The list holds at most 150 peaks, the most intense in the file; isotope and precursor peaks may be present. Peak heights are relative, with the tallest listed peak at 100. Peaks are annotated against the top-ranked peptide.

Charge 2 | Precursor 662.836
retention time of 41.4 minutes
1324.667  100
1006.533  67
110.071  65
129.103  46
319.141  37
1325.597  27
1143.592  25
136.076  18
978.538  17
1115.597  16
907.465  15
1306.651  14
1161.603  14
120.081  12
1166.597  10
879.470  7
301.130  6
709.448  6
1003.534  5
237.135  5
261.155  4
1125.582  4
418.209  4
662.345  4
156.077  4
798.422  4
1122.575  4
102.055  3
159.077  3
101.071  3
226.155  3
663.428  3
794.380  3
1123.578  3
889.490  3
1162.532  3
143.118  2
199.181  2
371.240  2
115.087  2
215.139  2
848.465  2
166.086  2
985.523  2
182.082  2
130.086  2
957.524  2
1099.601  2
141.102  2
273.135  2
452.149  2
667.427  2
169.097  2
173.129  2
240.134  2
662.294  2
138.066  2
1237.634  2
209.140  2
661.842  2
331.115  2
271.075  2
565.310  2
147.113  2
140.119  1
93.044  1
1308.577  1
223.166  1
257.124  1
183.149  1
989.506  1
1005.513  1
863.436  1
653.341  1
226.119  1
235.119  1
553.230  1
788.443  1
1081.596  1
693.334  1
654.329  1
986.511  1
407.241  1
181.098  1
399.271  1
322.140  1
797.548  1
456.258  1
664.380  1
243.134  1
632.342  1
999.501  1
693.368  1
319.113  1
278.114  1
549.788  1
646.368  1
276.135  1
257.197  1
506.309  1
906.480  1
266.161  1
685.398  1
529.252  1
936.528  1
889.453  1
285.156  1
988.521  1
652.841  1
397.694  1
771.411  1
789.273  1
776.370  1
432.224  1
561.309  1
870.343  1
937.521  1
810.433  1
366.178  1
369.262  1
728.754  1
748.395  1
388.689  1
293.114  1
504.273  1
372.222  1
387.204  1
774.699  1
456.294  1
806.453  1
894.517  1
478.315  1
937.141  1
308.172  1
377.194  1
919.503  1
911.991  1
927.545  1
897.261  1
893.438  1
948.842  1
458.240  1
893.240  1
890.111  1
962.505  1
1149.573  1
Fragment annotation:
182.082  y1
319.141  y2
418.209  y3
632.342  y5
788.443  y6
889.490  y7
1003.534  y8
1166.597  y9
1237.634  y10
159.077  b2
322.140  b3
693.334  b6
794.380  b7
397.694  b7^2
907.465  b8
1006.533  b9
1143.592  b10
301.130  y2-18
771.411  y6-17
985.523  y8-18
986.511  y8-17
1149.573  y9-17
776.370  b7-18
388.689  b7-18^2
889.453  b8-18
988.521  b9-18
989.506  b9-17
1125.582  b10-18
879.470  a8
978.538  a9
1115.597  a10
654.329  precursor-17^2
1324.667  precursor
209.140  internal VH-28
215.139  internal TI
237.135  internal VH
278.114  internal YN
371.240  internal RTI
110.071  immonium H
136.076  immonium Y
Best candidate: SAYNTRTIVHY [0.99]
Mods: none
Molecular formula: C59H89N17O18
Cleavages seen: 10 of 10
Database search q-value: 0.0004
Observed mass: 1323.657 Da

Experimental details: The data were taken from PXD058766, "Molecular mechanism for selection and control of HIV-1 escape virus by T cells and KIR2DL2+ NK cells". Species in the dataset: Homo sapiens and Human immunodeficiency virus 1. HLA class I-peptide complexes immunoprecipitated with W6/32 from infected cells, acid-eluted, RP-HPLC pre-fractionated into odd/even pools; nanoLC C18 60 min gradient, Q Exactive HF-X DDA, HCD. Conditions of this sample: strain: CD4.221-C*12:02; material: B lymphoblastoid cells; treatment: HIV-1 NL4-3 PolV472A infection; genotype: virus Pol V472A mutant; time: 3 days post infection; extract: HLA class I peptides (W6/32 immunoprecipitation); fraction: even fraction pool. Protease treatment was omitted before the peptides were measured.